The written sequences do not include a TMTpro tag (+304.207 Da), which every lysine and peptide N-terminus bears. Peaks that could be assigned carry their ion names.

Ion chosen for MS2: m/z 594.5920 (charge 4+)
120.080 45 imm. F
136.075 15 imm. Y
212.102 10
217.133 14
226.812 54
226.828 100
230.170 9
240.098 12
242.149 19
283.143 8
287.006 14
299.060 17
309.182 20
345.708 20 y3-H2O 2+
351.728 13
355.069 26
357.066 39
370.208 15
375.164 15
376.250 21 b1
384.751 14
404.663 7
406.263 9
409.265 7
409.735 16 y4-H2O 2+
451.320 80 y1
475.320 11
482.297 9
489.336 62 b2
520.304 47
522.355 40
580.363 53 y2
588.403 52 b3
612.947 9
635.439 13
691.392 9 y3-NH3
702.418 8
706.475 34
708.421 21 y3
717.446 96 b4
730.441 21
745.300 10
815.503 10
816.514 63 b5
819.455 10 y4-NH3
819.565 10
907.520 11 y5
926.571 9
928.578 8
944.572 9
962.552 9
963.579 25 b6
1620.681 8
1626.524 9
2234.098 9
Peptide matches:
1. ALVEVFYQTLAQQEK	99%
Modified residues: only the fixed ones; Elemental formula: C97[13C]14H177N21[15N]4O31; Calculated monoisotopic mass: 2374.3393 Da; Precursor mass error: -0.2 ppm; Matched intensity: 46%; Backbone bonds with an ion: 10 of 14

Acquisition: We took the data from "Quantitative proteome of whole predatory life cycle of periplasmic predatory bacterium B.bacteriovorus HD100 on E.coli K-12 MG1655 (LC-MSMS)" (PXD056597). The sample derives from Bdellovibrio bacteriovorus HD100. Conditions of this sample: strain: HD100 and K-12 MG1655; material: cell pellet; genotype: wild type; medium: Ca/HEPES buffer. Proteins were digested with trypsin. MS used: Orbitrap Fusion Lumos.